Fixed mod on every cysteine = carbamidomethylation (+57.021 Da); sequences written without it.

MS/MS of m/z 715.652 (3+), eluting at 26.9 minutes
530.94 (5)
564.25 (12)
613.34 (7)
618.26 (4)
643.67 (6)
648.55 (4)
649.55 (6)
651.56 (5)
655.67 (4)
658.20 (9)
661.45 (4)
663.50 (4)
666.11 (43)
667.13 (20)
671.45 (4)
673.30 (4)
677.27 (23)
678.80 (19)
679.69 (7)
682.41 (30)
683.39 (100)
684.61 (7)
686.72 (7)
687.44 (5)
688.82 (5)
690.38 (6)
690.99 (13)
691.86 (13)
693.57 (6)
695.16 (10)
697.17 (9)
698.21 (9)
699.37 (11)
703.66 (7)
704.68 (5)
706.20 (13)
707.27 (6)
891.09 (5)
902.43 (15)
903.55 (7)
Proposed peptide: RRASMCS[Phospho]GGTVGEQQGLDR
Probability correct: 0.25
Also possible: RRAS[Phospho]MCSGGTVGEQQGLDR 0.15; RRASMCSGGT[Phospho]VGEQQGLDR 0.15
Measured neutral mass: 2143.934 Da
Fragment annotation for the first candidate:
y8: 902.43
y6-NH3: 699.37
b13-H3PO4(2+): 666.11
p-H3PO4(3+): 683.39
y8 M+1: 903.55

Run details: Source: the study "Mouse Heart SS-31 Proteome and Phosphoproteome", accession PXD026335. The analysed material came from Mus musculus. Sample details: material: heart; extract: phosphopeptide enrichment (Fe-IMAC); method: LTQ Orbitrap Velos, CID ion trap MS/MS. The digest was prepared with trypsin. Which fragmentation method? CID. MS2 resolution: low (0.5 m/z tolerance).